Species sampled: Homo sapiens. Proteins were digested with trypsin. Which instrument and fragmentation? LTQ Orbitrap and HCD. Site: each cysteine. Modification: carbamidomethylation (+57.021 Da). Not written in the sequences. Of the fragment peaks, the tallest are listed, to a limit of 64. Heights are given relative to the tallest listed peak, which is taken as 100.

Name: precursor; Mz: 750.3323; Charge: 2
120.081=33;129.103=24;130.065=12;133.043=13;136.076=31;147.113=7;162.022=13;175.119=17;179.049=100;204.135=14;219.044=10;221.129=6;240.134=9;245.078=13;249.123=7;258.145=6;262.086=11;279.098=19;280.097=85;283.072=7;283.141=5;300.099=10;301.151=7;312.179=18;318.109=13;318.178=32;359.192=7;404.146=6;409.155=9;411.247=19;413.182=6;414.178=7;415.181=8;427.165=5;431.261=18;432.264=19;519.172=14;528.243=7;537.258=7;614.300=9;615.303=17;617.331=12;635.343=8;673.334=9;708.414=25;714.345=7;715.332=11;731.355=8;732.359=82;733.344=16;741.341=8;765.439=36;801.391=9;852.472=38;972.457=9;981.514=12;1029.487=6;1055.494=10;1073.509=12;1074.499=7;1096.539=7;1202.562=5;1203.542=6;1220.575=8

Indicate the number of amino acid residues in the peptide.
12 residues.

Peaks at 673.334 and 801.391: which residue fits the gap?
The difference is 128.057, which corresponds to glutamine (Q), residue mass 128.059.

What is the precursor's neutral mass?
M = (m/z − 1.00728) × 2 = 1498.650 Da.

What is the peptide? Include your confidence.
KETWQQGNTFTC
Confidence in the match: 0.99

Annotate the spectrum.
imm(F) = 120.081, imm(C(cam)) = 133.043, y1 = 179.049, b2-H2O = 240.134, b2 = 258.145, y2-H2O = 262.086, y2 = 280.097, b3 = 359.192, y3-H2O = 409.155, y3 = 427.165, b4-NH3 = 528.243, b9 2+ = 537.258, b5 = 673.334, b6 = 801.391, b8 = 972.457, b9-H2O = 1055.494, b9 = 1073.509, b10-H2O = 1202.562, b10-NH3 = 1203.542, b10 = 1220.575